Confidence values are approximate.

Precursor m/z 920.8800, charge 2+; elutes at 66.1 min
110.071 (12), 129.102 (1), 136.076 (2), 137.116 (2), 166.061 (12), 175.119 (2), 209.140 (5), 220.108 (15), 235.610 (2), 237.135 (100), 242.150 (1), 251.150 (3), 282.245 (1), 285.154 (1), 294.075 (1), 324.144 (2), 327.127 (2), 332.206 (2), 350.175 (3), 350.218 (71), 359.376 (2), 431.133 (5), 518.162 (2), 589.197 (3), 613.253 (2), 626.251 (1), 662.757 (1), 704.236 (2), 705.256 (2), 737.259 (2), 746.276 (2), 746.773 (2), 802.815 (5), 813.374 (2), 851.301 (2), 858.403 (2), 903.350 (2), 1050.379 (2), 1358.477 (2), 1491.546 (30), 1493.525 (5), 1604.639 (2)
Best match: VHIPNDDAQFDASHC[Carbamidomethyl]D (confidence 99%)
PTMs: carbamidomethylation on C15
Calculated monoisotopic mass: 1839.7482 Da
Precursor mass error: -1.5 ppm
Explained intensity: 80%
Cleavages seen: 9 of 15
Protein: Histone-binding protein RBBP7 (RBBP7, Q16576)
Residues the ladder does not order: V1-H2, P4-D7, A8-Q9, C15-D16
Ion assignments: 110.07 [Imm-H], 209.14 [a2+], 237.14 [b2+], 251.15 [int HI], 294.08 [y2+], 327.13 [int PND], 332.21 [b3-H2O+], 350.22 [b3+], 431.13 [y3+], 518.16 [y4+], 589.20 [y5+], 704.24 [y6+], 737.26 [y13-H2O++], 746.28 [y13++], 746.77 [y13++ isotope], 802.82 [y14++], 851.30 [y7+], 1050.38 [y9+], 1491.55 [y13+], 1604.64 [y14+]

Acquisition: The origin of the sample is Homo sapiens. Sample conditions: material: formalin-fixed paraffin-embedded tumor tissue; clinical group: diffuse large B-cell lymphoma; mixed: patient tumor and super-SILAC cell line standard; extract: tryptic peptides, strong anion exchange fractionation. Fragmentation: HCD.